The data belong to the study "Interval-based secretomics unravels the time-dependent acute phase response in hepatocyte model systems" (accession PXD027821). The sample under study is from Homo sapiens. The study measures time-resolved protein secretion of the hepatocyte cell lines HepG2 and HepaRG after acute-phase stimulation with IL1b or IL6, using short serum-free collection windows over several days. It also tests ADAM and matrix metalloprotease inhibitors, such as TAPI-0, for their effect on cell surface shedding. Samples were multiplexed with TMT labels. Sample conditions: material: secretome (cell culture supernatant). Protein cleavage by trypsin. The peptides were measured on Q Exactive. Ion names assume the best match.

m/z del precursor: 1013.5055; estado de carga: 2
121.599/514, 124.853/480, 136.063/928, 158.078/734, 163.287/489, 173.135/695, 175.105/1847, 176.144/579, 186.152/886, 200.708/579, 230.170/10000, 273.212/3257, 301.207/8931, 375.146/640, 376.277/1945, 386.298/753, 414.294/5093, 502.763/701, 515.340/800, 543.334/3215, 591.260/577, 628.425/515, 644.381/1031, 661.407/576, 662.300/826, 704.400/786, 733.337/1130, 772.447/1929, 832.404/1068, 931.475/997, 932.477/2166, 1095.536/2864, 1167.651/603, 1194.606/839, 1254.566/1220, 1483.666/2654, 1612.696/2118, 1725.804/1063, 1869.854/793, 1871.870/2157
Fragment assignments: 591.260 (y5), 662.300 (y6), 733.337 (y7), 832.404 (y8), 931.475 (y9), 1254.566 (y11), 1483.666 (y13), 1612.696 (y14), 1725.804 (y15), 301.207 (b1), 414.294 (b2), 543.334 (b3), 644.381 (b4), 772.447 (b5), 932.477 (b6), 1095.536 (b7), 1194.606 (b8), 375.146 (y3-NH3), 273.212 (a1), 386.298 (a2), 515.340 (a3), 230.170 (cleaved tag)
Sequence: (tmt)-AIETQC(cam)YVVAAAQC(cam)GR
Est. probability: 0.99
Formula: C82[13C]4H141N24[15N]O27S2 | Theoretical neutral mass: 2024.9975 Da | Precursor error: -0.5 ppm | Intensity explained: 77% | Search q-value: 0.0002 | Source protein: Deaminated glutathione amidase (NIT1, Q86X76)